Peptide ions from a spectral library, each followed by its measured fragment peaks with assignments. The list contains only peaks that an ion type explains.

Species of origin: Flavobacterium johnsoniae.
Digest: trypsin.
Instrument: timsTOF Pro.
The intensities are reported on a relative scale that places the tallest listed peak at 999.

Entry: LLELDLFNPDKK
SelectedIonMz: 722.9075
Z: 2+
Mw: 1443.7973
mz: [356.215, 469.281, 545.310, 566.311, 583.322, 584.313, 601.333, 697.415, 748.390, 861.480, 976.508, 1089.597, 1218.626]
intensity: [180, 128, 400, 161, 210, 49, 257, 171, 337, 146, 999, 161, 316]
ann: ["b3", "y4-H2O", "y9^2+", "b5-H2O", "y5-H2O", "y5-NH3", "y5", "b6", "y6", "y7", "y8", "y9", "y10"]
Conf.: 0.99

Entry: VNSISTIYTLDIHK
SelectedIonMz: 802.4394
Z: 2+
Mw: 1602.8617
mz: [214.115, 284.173, 301.149, 396.229, 584.299, 602.309, 625.362, 687.378, 697.382, 726.423, 860.439, 889.475, 1002.554, 1074.564, 1103.617, 1190.608, 1603.867, 1604.870]
intensity: [104, 103, 141, 53, 499, 75, 93, 121, 310, 210, 67, 999, 102, 86, 526, 184, 269, 469]
ann: ["b2", "y2", "b3", "b4-H2O", "b6-H2O", "b6", "y5", "y12-NH3^2+", "b7-H2O", "y6", "b8-H2O", "y7", "y8", "b10-H2O", "y9", "b11-NH3", "precursor", "precursor isotope"]
Conf.: 0.99

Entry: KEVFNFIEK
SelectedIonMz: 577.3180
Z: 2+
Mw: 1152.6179
mz: [240.133, 258.146, 276.155, 340.186, 357.212, 361.188, 375.203, 389.241, 409.186, 490.228, 601.296, 618.328, 632.335, 650.351, 748.368, 765.391, 779.404, 797.420, 861.445, 878.473, 896.491, 1007.531, 1025.536, 1153.626]
intensity: [33, 37, 28, 14, 28, 26, 21, 42, 21, 14, 30, 88, 112, 67, 91, 81, 133, 236, 36, 156, 384, 82, 216, 999]
ann: ["b2-H2O", "b2", "y2", "b3-NH3", "b3", "int. VFN", "int. NFI", "y3", "int. FNF", "int. EVFN", "b5-NH3", "b5", "y5-H2O", "y5", "b6-NH3", "b6", "y6-H2O", "y6", "b7-NH3", "b7", "y7", "b8", "y8", "precursor"]
Conf.: 0.99

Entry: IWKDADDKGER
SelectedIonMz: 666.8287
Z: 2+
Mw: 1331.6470
mz: [300.171, 489.276, 543.293, 604.305, 657.831, 719.336, 790.374, 905.396, 1015.482, 1033.492, 1202.542, 1219.565, 1332.654]
intensity: [15, 47, 15, 18, 37, 15, 49, 77, 11, 199, 24, 99, 999]
ann: ["b2", "y4", "b4", "y5", "precursor-H2O^2+", "y6", "y7", "y8", "y9-H2O", "y9", "y10-NH3", "y10", "precursor"]
Conf.: 0.99

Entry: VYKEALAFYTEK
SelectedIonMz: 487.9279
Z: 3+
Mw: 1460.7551
mz: [235.141, 377.208, 394.161, 495.267, 540.273, 591.311, 600.325, 670.323, 686.390, 687.337, 704.406, 740.371, 758.375, 775.451, 871.464, 1071.531, 1362.692]
intensity: [149, 315, 115, 171, 999, 523, 207, 118, 118, 962, 239, 136, 409, 329, 185, 124, 515]
ann: ["a2", "y3", "int. YTE", "int. LAFY", "y4", "b5", "y10^2+", "y5-NH3", "b6-H2O", "y5", "b6", "y6-H2O", "y6", "b7", "y7", "y9", "y11"]
Conf.: 0.99

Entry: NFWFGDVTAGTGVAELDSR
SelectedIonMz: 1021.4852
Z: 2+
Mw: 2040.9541
mz: [448.199, 490.269, 595.265, 619.305, 690.348, 767.330, 838.389, 866.382, 881.919, 947.474, 949.419, 967.423, 987.484, 1004.506, 1038.474, 1075.526, 1176.586, 1447.698, 1594.782, 1780.837, 2041.963]
intensity: [263, 19, 128, 62, 197, 92, 39, 214, 24, 70, 44, 44, 21, 277, 50, 65, 194, 39, 78, 210, 999]
ann: ["b3", "y4", "b4", "y5", "y6", "b6", "a7", "b7", "y17-H2O^2+", "y9", "b8-H2O", "b8", "y10-NH3", "y10", "b9", "y11", "y12", "y15", "y16", "b17", "precursor"]
Conf.: 0.99